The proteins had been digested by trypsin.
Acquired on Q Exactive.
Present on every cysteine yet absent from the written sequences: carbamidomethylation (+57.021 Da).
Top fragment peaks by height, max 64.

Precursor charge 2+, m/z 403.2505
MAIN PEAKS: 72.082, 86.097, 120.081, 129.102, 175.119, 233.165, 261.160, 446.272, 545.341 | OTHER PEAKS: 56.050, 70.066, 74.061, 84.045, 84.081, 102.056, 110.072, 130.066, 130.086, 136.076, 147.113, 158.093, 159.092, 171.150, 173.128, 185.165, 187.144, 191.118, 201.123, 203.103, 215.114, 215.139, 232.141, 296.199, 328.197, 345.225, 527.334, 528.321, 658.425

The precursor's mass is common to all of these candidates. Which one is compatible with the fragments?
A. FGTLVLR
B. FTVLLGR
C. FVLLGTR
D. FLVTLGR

Candidate D.

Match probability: 0.99
Marked peaks: 175.119: y1; 232.141: y2; 345.225: y3; 446.272: y4; 545.341: y5; 658.425: y6; 261.160: b2; 158.093: y1-NH3; 215.114: y2-NH3; 328.197: y3-NH3; 527.334: y5-H2O; 233.165: a2; 173.128: int VT-CO; 187.144: int TL-CO; 201.123: int VT; 215.139: int TL; 72.082: Imm-V; 74.061: Imm-T; 86.097: Imm-L/I; 120.081: Imm-F